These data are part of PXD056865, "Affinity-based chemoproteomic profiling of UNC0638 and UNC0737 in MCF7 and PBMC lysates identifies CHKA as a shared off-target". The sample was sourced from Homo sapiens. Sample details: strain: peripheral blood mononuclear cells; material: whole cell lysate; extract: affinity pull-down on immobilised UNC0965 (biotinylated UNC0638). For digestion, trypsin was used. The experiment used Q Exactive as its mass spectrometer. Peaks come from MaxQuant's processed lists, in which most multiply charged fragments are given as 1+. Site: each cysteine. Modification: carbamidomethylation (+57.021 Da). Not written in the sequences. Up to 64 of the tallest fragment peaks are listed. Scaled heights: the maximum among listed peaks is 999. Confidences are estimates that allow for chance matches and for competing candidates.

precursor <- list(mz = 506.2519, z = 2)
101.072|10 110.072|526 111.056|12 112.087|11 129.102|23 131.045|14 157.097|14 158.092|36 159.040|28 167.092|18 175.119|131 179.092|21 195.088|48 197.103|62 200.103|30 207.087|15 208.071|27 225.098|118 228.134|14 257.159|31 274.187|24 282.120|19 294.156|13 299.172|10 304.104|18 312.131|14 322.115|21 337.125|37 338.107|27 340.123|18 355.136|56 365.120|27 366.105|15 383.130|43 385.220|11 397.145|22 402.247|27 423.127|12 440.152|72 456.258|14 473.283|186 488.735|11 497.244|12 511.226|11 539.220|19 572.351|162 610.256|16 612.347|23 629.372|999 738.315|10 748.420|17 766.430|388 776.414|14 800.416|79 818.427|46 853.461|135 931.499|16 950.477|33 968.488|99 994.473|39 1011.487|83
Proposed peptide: [+43.0058]-DSHGVAQVR, probable, 90%
Mods: carbamylation on the N-terminus
Molecular formula: C40H66N16O15
Theoretical neutral mass: 1010.4894 Da
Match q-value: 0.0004
Protein: Small ribosomal subunit protein uS15 (RPS13, P62277)
Protein positions: 56-64
Organism: Homo sapiens
Order not fixed by the main ion series: none
Assignments: {"Imm-Q": 101.072, "Imm-H": 110.072, "Imm-R-NH3": 112.087, "int(GV-CO)": 129.102, "a1": 131.045, "int(GV)": 157.097, "y1-NH3": 158.092, "b1": 159.040, "int(HG-CO)": 167.092, "y1": 175.119, "int(HG)": 195.088, "int(SH-CO)": 197.103, "int(AQ)": 200.103, "int(SH-H2O)": 207.087, "int(SH)": 225.098, "int(QV)": 228.134, "y2-NH3": 257.159, "y2": 274.187, "int(SHG)": 282.120, "int(HGV)": 294.156, "int(VAQ)": 299.172, "a3": 355.136, "b3-H2O": 365.120, "b3": 383.130, "y3-NH3": 385.220, "y3": 402.247, "b4": 440.152, "y4-NH3": 456.258, "y4": 473.283, "precursor-H2O++": 497.244, "a5": 511.226, "b5": 539.220, "y5": 572.351, "b6": 610.256, "y6-NH3": 612.347, "y6": 629.372, "b7": 738.315, "y7": 766.430, "y8": 853.461}